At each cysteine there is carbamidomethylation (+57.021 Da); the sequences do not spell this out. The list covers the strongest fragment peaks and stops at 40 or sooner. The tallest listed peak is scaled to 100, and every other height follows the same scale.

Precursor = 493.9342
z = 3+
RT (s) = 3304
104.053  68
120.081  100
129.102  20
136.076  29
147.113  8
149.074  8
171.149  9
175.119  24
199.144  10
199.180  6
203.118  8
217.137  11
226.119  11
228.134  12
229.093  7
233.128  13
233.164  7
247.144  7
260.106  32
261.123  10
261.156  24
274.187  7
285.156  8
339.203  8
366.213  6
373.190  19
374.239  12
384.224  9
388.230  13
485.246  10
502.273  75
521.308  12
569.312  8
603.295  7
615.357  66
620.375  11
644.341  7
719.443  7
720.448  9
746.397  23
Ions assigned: {"175.119": "y1", "274.187": "y2", "388.230": "y3", "502.273": "y4", "615.357": "y5", "746.397": "y6", "260.106": "b2", "373.190": "b3", "485.246": "y4-NH3", "569.312": "b5-H2O", "229.093": "NN internal", "104.053": "Imm-M", "120.081": "Imm-F"}
Interpretation: MQLLTFMLNNVR
Estimated confidence: 99%
Mods: none | Elemental formula: C65H110N18O17S2 | Calculated monoisotopic mass: 1478.7738 Da | Matched intensity: 61% | Bonds covered: 8 of 11 | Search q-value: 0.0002 | Precursor neutral mass: 1478.781 Da
Looks chimeric with: QVGVPYIVVFLNK, charge 3, m/z 492.63; its peaks: y1 147.113, b2 228.134, y2 261.156, b3 285.156, y3 374.239, b4 384.224, y4 521.308, y5 620.375, b6 644.341, y6 719.443

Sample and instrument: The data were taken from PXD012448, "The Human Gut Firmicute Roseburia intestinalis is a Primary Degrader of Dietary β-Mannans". The analysed material came from Roseburia intestinalis L1-82. Sample conditions: strain: L1-82; genome: PRJNA30005; medium: YCFA with 0.5% acetylated galactoglucomannan; time: mid-exponential phase. Digestion of the proteins employed trypsin. Run on Q Exactive, fragmented with HCD.